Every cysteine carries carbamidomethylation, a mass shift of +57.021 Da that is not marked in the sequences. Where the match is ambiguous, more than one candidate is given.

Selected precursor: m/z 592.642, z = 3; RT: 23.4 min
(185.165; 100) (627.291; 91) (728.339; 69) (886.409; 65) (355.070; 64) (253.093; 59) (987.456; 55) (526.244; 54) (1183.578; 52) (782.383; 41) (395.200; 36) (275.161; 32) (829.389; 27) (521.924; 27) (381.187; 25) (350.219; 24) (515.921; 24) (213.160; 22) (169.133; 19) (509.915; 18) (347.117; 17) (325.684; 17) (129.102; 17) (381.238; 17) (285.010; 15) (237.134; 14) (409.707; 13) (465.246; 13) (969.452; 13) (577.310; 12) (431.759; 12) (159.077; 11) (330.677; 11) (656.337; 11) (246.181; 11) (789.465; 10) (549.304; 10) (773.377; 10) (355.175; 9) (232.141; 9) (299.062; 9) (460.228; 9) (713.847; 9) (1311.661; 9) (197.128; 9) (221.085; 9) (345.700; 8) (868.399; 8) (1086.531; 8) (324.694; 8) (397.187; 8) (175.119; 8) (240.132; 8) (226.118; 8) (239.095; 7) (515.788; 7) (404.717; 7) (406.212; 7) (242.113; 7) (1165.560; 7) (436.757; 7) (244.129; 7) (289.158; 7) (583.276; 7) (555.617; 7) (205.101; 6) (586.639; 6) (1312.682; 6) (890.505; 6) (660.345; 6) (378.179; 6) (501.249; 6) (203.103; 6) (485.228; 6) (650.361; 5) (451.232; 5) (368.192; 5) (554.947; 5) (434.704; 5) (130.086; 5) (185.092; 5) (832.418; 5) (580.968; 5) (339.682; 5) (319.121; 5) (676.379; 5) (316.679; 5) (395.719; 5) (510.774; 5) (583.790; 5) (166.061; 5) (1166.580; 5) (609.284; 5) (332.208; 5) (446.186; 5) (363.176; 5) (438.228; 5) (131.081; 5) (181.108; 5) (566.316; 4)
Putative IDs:
#1 IVHDKPVTGTTTMYGR | 0.99
Mods: none
Chemical formula: C77H126N22O24S
Theoretical neutral mass: 1774.9036 Da
Matched intensity: 66%
Species: Dicentrarchus labrax
Identified fragments:
m/z 131.081: internal TG-CO
m/z 159.077: internal TG
m/z 169.133: internal PV-CO
m/z 175.119: y(1)
m/z 185.092: internal TT-H2O
m/z 185.165: a(2)
m/z 197.128: internal PV
m/z 203.103: internal TT
m/z 213.160: b(2)
m/z 232.141: y(2)
m/z 237.134: internal VH
m/z 244.129: internal DK
m/z 253.093: internal HD
m/z 332.208: b(3)-H2O
m/z 345.700: b(6)^2
m/z 350.219: b(3)
m/z 378.179: y(3)-NH3
m/z 381.187: internal HDK
m/z 395.200: y(3)
m/z 434.704: y(8)-H2O^2
m/z 436.757: b(8)-H2O^2
m/z 465.246: b(4)
m/z 485.228: y(9)-H2O^2
m/z 515.788: b(10)-H2O^2
m/z 521.924: y(14)^3
m/z 526.244: y(4)
m/z 554.947: y(15)^3
m/z 566.316: b(11)-H2O^2
m/z 586.639: precursor-H2O^3
m/z 609.284: y(5)-H2O
m/z 627.291: y(5)
m/z 656.337: y(12)^2
m/z 713.847: y(13)^2
m/z 728.339: y(6)
m/z 773.377: y(14)-H2O^2
m/z 782.383: y(14)^2
m/z 789.465: b(7)
m/z 829.389: y(7)
m/z 868.399: y(8)-H2O
m/z 886.409: y(8)
m/z 890.505: b(8)
m/z 969.452: y(9)-H2O
m/z 987.456: y(9)
m/z 1086.531: y(10)
m/z 1165.560: y(11)-H2O
m/z 1183.578: y(11)
m/z 1311.661: y(12)

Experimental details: Sample: Dicentrarchus labrax. Recorded for this sample: material: blood serum. For digestion, trypsin was used. Spectra from Orbitrap Exploris 480.